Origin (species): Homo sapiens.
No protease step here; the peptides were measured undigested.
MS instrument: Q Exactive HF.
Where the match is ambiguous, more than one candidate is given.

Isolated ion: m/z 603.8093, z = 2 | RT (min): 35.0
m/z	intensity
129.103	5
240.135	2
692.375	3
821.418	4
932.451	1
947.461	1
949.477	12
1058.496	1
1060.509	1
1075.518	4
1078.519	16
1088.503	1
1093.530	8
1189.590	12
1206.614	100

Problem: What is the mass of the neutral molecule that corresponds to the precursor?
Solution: The m/z less the proton mass (1.00728), all multiplied by 2, is 1205.604 Da.

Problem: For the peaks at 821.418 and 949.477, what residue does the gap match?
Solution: Delta = 128.059; match: glutamine (Q) (residue mass 128.059).

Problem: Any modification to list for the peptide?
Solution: Modifications to report: none.

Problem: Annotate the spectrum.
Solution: y5 = 692.375, y6 = 821.418, y7 = 949.477, y8 = 1078.519, b7 = 947.461, b8 = 1075.518, y7-NH3 = 932.451, y8-H2O = 1060.509, b2-H2O = 240.135, b8-NH3 = 1058.496, prec = 1206.614

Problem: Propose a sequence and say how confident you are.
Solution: KEQEFREQI
Conf.: very high
Lower-ranked matches: none found

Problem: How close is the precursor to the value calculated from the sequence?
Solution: The theoretical value, m/z 603.8093, yields a relative error of 0.0 ppm.